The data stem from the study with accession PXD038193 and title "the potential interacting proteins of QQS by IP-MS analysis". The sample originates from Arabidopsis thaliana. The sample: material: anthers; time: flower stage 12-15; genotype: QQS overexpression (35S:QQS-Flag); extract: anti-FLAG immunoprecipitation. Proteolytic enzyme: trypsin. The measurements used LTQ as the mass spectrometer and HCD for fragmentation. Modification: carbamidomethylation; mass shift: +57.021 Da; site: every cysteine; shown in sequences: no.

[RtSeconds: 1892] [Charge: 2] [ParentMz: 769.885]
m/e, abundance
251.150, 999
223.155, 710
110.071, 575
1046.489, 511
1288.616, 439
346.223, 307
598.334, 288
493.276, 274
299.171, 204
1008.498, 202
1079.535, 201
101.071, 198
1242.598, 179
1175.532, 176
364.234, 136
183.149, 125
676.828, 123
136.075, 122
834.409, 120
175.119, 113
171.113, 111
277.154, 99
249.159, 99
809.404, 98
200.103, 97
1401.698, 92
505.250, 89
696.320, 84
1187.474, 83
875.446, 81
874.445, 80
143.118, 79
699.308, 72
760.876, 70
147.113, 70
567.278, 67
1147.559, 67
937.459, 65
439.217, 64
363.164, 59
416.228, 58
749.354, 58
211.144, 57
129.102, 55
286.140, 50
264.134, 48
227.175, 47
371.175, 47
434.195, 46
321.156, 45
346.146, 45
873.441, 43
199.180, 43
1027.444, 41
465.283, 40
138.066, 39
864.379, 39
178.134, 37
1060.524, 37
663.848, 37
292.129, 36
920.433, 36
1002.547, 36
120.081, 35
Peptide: HLLEPDTVEWSGR
Chance of being right: 99%
PTMs: none | Monoisotopic mass: 1537.7525 Da | Precursor neutral mass: 1537.755 Da | Order not fixed by the main ion series: P5-D6, T7-E9, W10-G12
Peak labels: 110.071 = imm H | 175.119 = y1 | 199.180 = int LL-CO | 223.155 = a2 | 227.175 = int LL | 251.150 = b2 | 346.223 = b3-H2O | 364.234 = b3 | 465.283 = a4 | 493.276 = b4 | 505.250 = y4 | 760.876 = precursor-H2O²⁺ | 834.409 = y7 | 1046.489 = y9 | 1175.532 = y10 | 1288.616 = y11 | 1401.698 = y12